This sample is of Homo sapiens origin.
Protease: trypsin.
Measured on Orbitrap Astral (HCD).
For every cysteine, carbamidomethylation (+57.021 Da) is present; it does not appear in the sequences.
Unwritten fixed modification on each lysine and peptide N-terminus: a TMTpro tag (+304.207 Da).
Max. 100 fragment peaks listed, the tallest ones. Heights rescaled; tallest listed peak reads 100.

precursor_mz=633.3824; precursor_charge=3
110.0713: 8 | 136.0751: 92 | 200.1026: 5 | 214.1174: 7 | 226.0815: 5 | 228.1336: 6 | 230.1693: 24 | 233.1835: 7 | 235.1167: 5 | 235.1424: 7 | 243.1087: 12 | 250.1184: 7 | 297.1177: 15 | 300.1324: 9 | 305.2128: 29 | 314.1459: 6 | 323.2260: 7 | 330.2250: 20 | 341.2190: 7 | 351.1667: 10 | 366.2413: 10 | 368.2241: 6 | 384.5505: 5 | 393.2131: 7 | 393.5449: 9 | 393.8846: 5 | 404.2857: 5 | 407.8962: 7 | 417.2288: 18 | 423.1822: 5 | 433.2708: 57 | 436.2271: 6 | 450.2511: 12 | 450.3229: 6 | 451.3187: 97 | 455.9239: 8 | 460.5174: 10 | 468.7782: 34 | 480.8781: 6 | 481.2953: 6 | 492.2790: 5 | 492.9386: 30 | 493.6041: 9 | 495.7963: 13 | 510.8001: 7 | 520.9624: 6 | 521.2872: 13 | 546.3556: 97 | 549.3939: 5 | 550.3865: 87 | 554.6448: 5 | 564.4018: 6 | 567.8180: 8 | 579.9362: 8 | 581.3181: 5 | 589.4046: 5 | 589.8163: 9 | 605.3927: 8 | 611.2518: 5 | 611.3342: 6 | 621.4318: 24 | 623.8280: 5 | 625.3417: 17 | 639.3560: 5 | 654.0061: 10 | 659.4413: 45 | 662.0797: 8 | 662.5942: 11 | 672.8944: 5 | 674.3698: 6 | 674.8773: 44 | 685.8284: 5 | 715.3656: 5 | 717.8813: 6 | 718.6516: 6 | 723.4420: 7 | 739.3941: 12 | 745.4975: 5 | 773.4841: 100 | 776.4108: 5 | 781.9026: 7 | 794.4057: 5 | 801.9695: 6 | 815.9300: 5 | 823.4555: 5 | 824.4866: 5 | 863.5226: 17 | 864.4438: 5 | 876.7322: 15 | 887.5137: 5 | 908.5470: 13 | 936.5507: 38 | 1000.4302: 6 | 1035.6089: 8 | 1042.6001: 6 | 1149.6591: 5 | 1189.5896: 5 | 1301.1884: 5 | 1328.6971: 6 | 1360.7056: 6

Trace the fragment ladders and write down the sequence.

In neutral form, the 3+ precursor at m/z 633.3824 has a mass of 1897.125 Da.

For the y series, read from the C-terminus and start from water plus a proton (19.018):
y1 451.3187: +432.3009 = K(+304.21)
y2 550.3865: +99.0678 = V
y3 621.4318: +71.0453 = A
y5 863.5226: +242.0908 = maybe N + Q; order not shown
Delta (MH+ - last y): 1034.61 = residues left unassigned

From the N-terminus, the b series, with one proton (1.007) as its origin:
b1 433.2708: +432.2635 = Q with the terminal +304.21
b2 546.3556: +113.0848 = L/I
b3 659.4413: +113.0857 = L/I
b4 773.4841: +114.0428 = N
b5 936.5507: +163.0666 = Y
b6 1035.6089: +99.0582 = V
b7 1149.6591: +114.0502 = N

From b 1149.6591, y 621.4318 and the neutral mass: 128.05 = Q

For the matched peptide, QILNYVNQAVK, the calculated mass is 1897.128 Da. The mass differences alone cannot distinguish L from I.

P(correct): 99%
Peak identities: 451.3187 is y1, 550.3865 is y2, 621.4318 is y3, 863.5226 is y5, 433.2708 is b1, 546.3556 is b2, 659.4413 is b3, 773.4841 is b4, 936.5507 is b5, 1035.6089 is b6, 1149.6591 is b7, 908.5470 is a5, 200.1026 is internal QA, 214.1174 is internal VN, 228.1336 is internal LN, 243.1087 is internal NQ, 314.1459 is internal NQA, 341.2190 is internal ILN, 136.0751 is imm Y, 305.2128 is cleaved tag